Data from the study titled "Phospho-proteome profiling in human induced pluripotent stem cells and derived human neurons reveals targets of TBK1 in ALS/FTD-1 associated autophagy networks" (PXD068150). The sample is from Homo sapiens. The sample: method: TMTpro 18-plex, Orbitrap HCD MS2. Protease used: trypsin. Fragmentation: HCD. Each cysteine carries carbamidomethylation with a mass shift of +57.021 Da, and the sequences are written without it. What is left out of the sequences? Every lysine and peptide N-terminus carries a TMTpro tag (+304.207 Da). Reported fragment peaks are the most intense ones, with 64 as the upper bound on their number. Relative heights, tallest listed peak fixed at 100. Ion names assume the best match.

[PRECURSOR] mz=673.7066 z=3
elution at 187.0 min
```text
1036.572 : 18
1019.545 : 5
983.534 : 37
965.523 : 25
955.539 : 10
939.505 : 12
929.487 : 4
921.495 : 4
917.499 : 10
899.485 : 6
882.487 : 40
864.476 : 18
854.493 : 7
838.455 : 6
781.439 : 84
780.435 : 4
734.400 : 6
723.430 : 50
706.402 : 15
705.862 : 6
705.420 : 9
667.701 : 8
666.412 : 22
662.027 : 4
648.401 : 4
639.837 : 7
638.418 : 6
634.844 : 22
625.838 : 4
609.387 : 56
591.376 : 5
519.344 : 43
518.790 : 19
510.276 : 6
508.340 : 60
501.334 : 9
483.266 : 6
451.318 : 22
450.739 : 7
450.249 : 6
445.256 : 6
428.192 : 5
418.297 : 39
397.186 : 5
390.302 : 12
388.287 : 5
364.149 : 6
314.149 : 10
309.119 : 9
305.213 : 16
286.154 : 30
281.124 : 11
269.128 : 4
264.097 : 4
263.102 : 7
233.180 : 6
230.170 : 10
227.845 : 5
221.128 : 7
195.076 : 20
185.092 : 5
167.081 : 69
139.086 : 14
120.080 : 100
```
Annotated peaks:
451.318 → y1+
508.340 → y2+
609.387 → y3+
723.430 → y4+
445.256 → y6++
1036.572 → y7+
518.790 → y7++
418.297 → b1+
519.344 → b2+
666.412 → b3+
781.439 → b4+
882.487 → b5+
983.534 → b6+
591.376 → y3-H2O+
705.420 → y4-H2O+
706.402 → y4-NH3+
1019.545 → y7-NH3+
510.276 → y7-NH3++
501.334 → b2-H2O+
648.401 → b3-H2O+
864.476 → b5-H2O+
965.523 → b6-H2O+
390.302 → a1+
638.418 → a3+
854.493 → a5+
955.539 → a6+
667.701 → prec-H2O+++
139.086 → internal S[Dehydrated]P-CO
167.081 → internal S[Dehydrated]P
263.102 → internal FD
281.124 → internal S[Dehydrated]PN
314.149 → internal FS[Dehydrated]P
364.149 → internal TFD
428.192 → internal FS[Dehydrated]PN
120.080 → Imm-F
305.213 → whole tag
Ranking:
1. LTFDTTFS[Dehydrated]PNTGK, probable
PTMs: dehydration on S8
Elemental formula: C80[13C]14H145N17[15N]4O27
Precursor error: +0.5 ppm
Share of listed intensity explained: 79%
Precursor neutral mass: 2018.098 Da
Order taken from the database: S8-P9